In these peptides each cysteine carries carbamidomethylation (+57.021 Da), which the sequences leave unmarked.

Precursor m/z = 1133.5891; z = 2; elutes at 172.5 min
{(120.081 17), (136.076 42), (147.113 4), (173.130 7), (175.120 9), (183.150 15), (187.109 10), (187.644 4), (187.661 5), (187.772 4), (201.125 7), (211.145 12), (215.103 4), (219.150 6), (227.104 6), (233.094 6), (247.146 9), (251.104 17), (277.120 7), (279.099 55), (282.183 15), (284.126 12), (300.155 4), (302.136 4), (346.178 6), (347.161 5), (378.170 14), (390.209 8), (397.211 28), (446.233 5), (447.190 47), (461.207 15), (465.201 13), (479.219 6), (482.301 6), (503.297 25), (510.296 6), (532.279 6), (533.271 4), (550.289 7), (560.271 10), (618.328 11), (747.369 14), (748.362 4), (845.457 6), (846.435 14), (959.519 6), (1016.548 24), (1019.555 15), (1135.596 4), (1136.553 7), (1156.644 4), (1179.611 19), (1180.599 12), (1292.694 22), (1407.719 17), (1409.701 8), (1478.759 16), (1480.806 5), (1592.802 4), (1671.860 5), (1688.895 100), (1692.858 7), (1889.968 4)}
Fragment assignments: y1 at 175.120; y3 at 390.209; y4 at 503.297; y5 at 618.328; y6 at 747.369; y7 at 846.435; y8 at 959.519; y9 at 1016.548; y10 at 1179.611; y11 at 1292.694; y12 at 1407.719; y13 at 1478.759; y15 at 1688.895; b2 at 279.099; b3 at 378.170; b4 at 465.201; y15-NH3 at 1671.860; b4-H2O at 447.190; b5-H2O at 560.271; a2 at 251.104; internal SI-CO at 173.130; internal IP-CO at 183.150; internal VS at 187.109; internal SI at 201.125; internal IP at 211.145; internal DV at 215.103; internal PLA at 282.183; internal DVS-H2O at 284.126; internal LAD at 300.155; internal DVS at 302.136; internal PLAD at 397.211; internal PLADL at 510.296; imm(Y) at 136.076
Candidate: YDVSIPLADLYGLVEDINTR
ID confidence: firm
Mods: none
Theoretical neutral mass: 2265.1529 Da
Protein's organism: Candida albicans
Residues whose order the peaks leave open: Y1-D2, P6-L7, N18-T19

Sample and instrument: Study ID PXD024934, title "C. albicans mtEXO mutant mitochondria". The sample comes from Candida albicans. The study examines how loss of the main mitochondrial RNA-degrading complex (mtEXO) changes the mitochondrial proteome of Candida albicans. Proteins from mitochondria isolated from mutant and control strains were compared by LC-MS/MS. Experimental condition: material: isolated mitochondria; extract: FASP trypsin digest. Peptides were produced with trypsin as the protease. The mass spectrometer used was LTQ Orbitrap Elite, with HCD as the fragmentation method.